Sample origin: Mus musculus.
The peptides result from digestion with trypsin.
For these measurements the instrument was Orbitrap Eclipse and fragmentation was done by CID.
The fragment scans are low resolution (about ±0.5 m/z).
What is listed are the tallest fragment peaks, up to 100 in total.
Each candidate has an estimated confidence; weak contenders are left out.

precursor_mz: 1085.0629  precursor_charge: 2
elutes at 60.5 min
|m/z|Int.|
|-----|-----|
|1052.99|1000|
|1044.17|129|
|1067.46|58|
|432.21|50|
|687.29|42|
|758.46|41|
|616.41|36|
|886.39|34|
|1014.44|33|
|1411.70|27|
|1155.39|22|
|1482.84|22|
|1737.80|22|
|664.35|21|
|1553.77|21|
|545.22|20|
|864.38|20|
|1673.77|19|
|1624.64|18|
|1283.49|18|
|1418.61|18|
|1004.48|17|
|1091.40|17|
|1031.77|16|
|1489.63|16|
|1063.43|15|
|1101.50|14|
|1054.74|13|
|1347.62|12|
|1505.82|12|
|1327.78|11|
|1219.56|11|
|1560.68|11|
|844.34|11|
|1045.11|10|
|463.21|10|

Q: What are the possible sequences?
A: [TMT6plex]-SDIAAAQQSGM[Oxidation]SLSNSK[TMT6plex] (confident)

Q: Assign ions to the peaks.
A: b2 (432.21), y2 (463.21), b4 (616.41), y4 (664.35), b5 (687.29), b6 (758.46), y6 (864.38), b7 (886.39), b8 (1014.44), b9 (1101.50), y9 (1155.39), y11 (1411.70), y12 (1482.84), y13 (1553.77), y15 (1737.80)

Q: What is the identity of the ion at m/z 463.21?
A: m/z 463.21 is due to y2, that is, the last 2 residues (SK), charge 1+.

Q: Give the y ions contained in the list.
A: y2, y4, y6, y9, y11, y12, y13 and y15.

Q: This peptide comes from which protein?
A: Septin 8 (Septin8, B1AQZ0), residues 431 to 447.